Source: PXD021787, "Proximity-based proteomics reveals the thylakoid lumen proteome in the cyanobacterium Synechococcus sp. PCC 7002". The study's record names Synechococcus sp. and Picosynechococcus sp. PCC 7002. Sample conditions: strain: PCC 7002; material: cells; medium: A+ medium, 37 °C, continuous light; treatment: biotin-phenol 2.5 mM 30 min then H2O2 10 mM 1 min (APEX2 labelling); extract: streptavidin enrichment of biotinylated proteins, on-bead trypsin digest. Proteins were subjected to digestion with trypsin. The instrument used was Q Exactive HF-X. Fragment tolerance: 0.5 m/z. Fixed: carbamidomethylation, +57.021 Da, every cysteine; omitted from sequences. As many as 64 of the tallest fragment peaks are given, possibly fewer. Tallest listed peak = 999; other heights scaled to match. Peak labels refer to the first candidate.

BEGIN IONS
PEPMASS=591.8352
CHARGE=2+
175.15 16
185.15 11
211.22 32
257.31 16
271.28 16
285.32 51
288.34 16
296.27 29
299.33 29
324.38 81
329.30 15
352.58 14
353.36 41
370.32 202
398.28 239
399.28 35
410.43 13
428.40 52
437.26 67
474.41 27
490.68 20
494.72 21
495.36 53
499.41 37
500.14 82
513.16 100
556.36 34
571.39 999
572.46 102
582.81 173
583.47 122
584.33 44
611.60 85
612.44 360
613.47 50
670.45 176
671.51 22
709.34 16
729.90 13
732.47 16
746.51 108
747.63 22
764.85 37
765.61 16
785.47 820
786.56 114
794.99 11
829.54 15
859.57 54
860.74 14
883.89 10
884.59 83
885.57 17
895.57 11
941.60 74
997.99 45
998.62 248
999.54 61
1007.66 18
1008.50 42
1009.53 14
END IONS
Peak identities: y1 +R = 175.15, y3 +WI = 474.41, y4 +P = 571.39, y5 +V = 670.45, y6 +D = 785.47, y7 +V = 884.59, y8 +G = 941.60, y9 +G = 998.62, y9++ = 500.14, y10++ +L = 556.36, b4 = 299.33, b5 +V = 398.28, b7 +DV = 612.44, b10 +PWI = 1008.50, b6-H2O = 495.36, a5 = 370.32, p-H2O++ = 582.81, b5 isotope = 399.28, y4 isotope = 572.46, b7 isotope = 613.47, y5 isotope = 671.51, y6 isotope = 786.56, y7 isotope = 885.57, y9 isotope = 999.54, b10 isotope = 1009.53
Leading candidate: ALGGVDVPWIR [very high]
Mods: none
Formula: C55H87N15O14
Precursor error: +0.1 ppm
Share of listed intensity explained: 76%
Cleavages seen: 9 of 10
Order not shown by the fragments: W9-I10